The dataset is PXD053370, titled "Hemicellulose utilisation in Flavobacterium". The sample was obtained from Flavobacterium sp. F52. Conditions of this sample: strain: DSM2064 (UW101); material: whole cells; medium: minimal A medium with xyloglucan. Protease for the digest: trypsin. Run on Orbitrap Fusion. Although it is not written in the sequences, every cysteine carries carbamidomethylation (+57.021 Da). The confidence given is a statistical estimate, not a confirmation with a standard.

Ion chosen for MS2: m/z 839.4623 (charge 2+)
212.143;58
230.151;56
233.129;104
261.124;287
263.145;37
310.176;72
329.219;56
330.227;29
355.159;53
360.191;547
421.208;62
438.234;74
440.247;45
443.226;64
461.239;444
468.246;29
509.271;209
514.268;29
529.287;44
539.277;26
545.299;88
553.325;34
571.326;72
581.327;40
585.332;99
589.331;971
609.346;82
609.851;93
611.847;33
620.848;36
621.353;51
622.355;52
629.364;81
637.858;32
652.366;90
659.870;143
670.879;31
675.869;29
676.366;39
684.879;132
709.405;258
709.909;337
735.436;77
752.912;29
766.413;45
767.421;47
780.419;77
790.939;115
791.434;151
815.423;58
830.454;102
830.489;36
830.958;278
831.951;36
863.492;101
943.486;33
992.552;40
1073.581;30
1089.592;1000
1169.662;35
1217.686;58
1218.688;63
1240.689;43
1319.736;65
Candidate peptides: {"PYVTKPEGALLAQYK": "99%"}
Molecular formula: C79H124N18O22 | Calculated mass: 1676.9138 Da | Matched intensity: 85% | Backbone bonds with an ion: 12 of 14 | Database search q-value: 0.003 | Observed mass: 1676.910 Da | Peptide ends: one end was not made by the enzyme
What each peak is:
212.143;58 unassigned
230.151;56 TK internal
233.129;104 a2
261.124;287 b2
263.145;37 unassigned
310.176;72 y2
329.219;56 VTK internal
330.227;29 unassigned
355.159;53 PEGA internal
360.191;547 b3
421.208;62 y3-NH3
438.234;74 y3
440.247;45 unassigned
443.226;64 b4-H2O
461.239;444 b4
468.246;29 PEGAL internal
509.271;209 y4
514.268;29 unassigned
529.287;44 unassigned
539.277;26 unassigned
545.299;88 y10^2
553.325;34 unassigned
571.326;72 b5-H2O
581.327;40 PEGALL internal
585.332;99 b11^2
589.331;971 b5
609.346;82 y11^2
609.851;93 y11^2 iso1
611.847;33 b12-H2O^2
620.848;36 b12^2
621.353;51 b12^2 iso1
622.355;52 y5
629.364;81 unassigned
637.858;32 unassigned
652.366;90 unassigned
659.870;143 y12^2
670.879;31 unassigned
675.869;29 b13-H2O^2
676.366;39 b13-NH3^2
684.879;132 b13^2
709.405;258 y13^2
709.909;337 y13^2 iso1
735.436;77 y6
752.912;29 unassigned
766.413;45 b14^2
767.421;47 unassigned
780.419;77 unassigned
790.939;115 y14^2
791.434;151 y14^2 iso1
815.423;58 b7
830.454;102 p-H2O^2
830.489;36 unassigned
830.958;278 unassigned
831.951;36 unassigned
863.492;101 y8
943.486;33 b9
992.552;40 unassigned
1073.581;30 unassigned
1089.592;1000 y10
1169.662;35 b11
1217.686;58 y11
1218.688;63 y11 iso1
1240.689;43 b12
1319.736;65 unassigned